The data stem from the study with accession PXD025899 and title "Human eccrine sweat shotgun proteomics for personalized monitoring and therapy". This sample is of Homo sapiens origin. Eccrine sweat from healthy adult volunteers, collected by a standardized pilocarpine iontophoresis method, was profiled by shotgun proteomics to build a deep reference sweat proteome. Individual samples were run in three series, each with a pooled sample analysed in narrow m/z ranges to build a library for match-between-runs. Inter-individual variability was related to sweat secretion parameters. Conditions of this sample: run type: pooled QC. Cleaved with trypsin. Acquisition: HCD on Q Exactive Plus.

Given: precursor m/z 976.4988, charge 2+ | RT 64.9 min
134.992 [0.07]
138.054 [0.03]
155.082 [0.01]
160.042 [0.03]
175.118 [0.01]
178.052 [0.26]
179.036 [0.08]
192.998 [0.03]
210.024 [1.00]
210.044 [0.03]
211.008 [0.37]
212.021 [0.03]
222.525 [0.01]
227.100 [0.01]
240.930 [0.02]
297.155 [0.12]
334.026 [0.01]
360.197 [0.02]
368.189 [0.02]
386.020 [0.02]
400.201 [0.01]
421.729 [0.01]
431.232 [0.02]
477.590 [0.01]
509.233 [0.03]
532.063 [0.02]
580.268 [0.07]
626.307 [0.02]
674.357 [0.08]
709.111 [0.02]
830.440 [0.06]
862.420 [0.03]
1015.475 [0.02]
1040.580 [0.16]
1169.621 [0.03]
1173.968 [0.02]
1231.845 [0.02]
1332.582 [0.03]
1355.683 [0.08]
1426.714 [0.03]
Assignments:
175.118 → y1
360.197 → y4
431.232 → y5
509.233 → b5-NH3
580.268 → b6-NH3
674.357 → y8
830.440 → y10
1040.580 → y12
1169.621 → y13
1355.683 → y15
1426.714 → y16
Best match: QTPAQAGEEPLGVGSVAAGGR
Match probability: 0.90
Modifications: none
Chemical formula: C81H134N26O30
Theoretical neutral mass: 1950.9759 Da
Precursor mass error: +3.7 ppm
Share of listed intensity explained: 20%
Backbone bonds with an ion: 9 of 20
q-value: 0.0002
From protein: Histidine--tRNA ligase, cytoplasmic (HARS1, P12081)
Position in protein: 342-362
Protein's organism: Homo sapiens
Cleavage: one end was not made by the enzyme
Order not fixed by the main ion series: Q1-Q5, G7-E8, P10-L11, G12-V13, G14-V16, A18-G20